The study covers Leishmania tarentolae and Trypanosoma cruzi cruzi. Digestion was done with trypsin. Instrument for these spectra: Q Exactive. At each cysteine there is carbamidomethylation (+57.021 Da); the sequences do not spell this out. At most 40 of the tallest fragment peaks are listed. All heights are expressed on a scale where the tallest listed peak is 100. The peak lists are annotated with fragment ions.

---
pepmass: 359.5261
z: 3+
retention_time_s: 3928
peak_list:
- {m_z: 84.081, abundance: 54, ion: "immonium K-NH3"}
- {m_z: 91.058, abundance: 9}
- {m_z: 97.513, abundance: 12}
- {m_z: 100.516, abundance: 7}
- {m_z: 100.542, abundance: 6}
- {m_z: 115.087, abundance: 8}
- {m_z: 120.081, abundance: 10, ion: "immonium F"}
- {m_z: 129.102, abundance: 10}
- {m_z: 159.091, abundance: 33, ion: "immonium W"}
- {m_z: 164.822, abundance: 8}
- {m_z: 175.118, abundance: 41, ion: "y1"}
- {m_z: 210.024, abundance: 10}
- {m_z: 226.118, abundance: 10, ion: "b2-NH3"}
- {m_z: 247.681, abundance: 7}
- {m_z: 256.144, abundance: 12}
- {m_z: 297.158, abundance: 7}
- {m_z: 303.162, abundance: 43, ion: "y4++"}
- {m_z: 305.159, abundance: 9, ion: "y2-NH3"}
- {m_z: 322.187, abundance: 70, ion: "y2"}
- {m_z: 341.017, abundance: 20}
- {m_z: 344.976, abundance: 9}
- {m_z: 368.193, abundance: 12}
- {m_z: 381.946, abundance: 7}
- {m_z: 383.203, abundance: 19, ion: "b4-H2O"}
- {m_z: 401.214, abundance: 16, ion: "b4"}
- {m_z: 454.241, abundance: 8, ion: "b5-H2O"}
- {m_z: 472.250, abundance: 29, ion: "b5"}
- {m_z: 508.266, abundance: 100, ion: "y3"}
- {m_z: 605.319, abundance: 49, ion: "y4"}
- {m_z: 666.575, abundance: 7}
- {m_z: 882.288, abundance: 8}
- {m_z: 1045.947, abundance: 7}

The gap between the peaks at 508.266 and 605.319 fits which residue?
Between the peaks lies a gap of 97.053, matching proline (P), for which the residue mass is 97.053.

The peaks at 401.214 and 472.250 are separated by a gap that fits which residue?
The gap comes to 71.036. The residue that fits is alanine (A), residue mass 71.037.

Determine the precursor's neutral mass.
1075.556 Da, found by subtracting 1.00728 from the m/z and multiplying the difference by 3.

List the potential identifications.
NKGTAPWFR (almost certain, 99%)

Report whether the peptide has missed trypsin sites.
The missed-cleavage count is 1, with no cut after K2.

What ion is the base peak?
The ion at m/z 508.266 is y3, corresponding to the last 3 residues (WFR), charge 1+.